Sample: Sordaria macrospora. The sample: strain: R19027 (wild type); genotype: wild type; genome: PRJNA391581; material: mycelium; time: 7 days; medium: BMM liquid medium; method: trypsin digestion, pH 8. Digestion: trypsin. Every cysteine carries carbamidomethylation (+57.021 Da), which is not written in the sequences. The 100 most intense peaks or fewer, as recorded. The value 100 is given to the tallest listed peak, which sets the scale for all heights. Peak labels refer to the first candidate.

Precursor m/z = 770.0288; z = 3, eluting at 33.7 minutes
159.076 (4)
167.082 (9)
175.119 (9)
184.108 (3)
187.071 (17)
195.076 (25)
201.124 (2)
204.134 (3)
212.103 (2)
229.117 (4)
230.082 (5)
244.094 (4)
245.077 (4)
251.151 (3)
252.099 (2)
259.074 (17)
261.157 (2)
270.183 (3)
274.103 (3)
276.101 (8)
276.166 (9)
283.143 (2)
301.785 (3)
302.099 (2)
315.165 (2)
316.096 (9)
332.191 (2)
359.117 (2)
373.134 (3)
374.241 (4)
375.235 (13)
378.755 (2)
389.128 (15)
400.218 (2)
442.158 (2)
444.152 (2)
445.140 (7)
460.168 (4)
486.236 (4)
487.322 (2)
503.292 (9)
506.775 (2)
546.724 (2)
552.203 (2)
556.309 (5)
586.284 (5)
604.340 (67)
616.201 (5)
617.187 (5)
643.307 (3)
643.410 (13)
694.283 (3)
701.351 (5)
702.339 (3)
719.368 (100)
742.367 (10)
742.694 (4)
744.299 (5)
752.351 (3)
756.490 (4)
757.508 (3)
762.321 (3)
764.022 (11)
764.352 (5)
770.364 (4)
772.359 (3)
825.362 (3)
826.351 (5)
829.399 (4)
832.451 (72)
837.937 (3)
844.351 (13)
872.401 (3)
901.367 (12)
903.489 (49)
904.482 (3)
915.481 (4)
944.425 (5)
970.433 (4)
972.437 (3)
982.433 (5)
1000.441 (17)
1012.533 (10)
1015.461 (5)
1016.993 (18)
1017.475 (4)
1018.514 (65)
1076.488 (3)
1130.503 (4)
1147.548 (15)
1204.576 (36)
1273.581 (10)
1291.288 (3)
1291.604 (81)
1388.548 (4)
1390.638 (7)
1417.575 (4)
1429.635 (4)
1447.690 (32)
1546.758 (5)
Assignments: 719.37 = y6+; 1291.60 = y12+; 832.45 = y7+; 604.34 = y5+; 1018.51 = y9+; 903.49 = y8+; 1204.58 = y11+; 1447.69 = y14+; 1016.99 = y20++; 187.07 = int(GE); 1000.44 = b10-NH3+; 259.07 = b2-NH3+; 389.13 = int(SGED); 1147.55 = y10+; 844.35 = b8-NH3+; 375.24 = y3+; 901.37 = b9-NH3+; 764.02 = prec-H2O+++; 503.29 = y4+; 175.12 = y1+; 276.17 = y2+; 316.10 = b3-NH3+; 276.10 = b2+; 445.14 = b4-NH3+; 744.30 = b7-H2O+; 1546.76 = y15+; 617.19 = b6-NH3+; 701.35 = y6-H2O+; 764.35 = prec-H2O+++ M+1; 616.20 = b6-H2O+; 244.09 = int(GEG); 245.08 = int(ED); 1017.48 = b10+; 1388.55 = b14-NH3+; 229.12 = int(LD); 159.08 = int(GE-CO); 373.13 = int(GEDA); 274.10 = int(SGE); 837.94 = y16++; 702.34 = y6-NH3+; 302.10 = int(EGD); 400.22 = int(GDKV); 359.12 = int(GEGD); 444.15 = b4-H2O+; 212.10 = b2-CH4SO+; 201.12 = int(VT)
Peptide call: QM(ox)GEGDKVGVSGEDALDTQVTR
Probability correct: 0.99
Other contenders: none
Mods: oxidation on M2 | Formula: C92H154N28O39S | Bonds covered: 16 of 21 | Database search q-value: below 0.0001 | Organism: Sordaria macrospora | Neutral mass: 2307.065 Da | Residues the ladder does not order: Q1-M2, G3-D6, G9-V10